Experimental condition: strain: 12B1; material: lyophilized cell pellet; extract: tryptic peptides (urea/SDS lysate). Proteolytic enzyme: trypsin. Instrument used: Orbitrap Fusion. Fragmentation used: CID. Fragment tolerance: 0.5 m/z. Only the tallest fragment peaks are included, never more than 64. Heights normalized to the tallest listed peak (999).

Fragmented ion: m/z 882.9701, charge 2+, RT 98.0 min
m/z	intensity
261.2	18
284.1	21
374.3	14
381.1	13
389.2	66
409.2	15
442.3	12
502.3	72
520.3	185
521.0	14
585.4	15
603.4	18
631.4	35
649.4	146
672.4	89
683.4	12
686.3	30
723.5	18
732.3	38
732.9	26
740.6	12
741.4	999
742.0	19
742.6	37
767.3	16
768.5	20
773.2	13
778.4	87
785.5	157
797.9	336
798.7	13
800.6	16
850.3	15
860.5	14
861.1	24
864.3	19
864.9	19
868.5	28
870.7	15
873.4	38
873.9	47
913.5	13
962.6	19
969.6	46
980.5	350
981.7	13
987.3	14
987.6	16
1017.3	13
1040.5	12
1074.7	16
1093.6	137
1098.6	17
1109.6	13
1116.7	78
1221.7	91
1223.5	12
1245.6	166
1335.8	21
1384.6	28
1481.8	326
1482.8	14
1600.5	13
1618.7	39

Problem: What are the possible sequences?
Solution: VALPYQITTEEPYLK (99%)

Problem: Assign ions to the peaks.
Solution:
m/z 284.1: b3
m/z 502.3: y4-H2O
m/z 520.3: y4
m/z 631.4: y5-H2O
m/z 649.4: y5
m/z 672.4: b6
m/z 732.3: y12-H2O++
m/z 741.4: y12++
m/z 768.5: b7-NH3
m/z 778.4: y6
m/z 785.5: b7
m/z 797.9: y13++
m/z 868.5: b8-H2O
m/z 873.9: p-H2O++
m/z 969.6: b9-H2O
m/z 980.5: y8
m/z 981.7: y8 isotope
m/z 987.6: b9
m/z 1093.6: y9
m/z 1116.7: b10
m/z 1221.7: y10
m/z 1245.6: b11
m/z 1384.6: y11
m/z 1481.8: y12
m/z 1482.8: y12 isotope
m/z 1618.7: b14

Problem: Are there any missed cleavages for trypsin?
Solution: No site was missed.

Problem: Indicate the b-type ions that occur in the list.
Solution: b3, b6, b7, b9, b10, b11 and b14.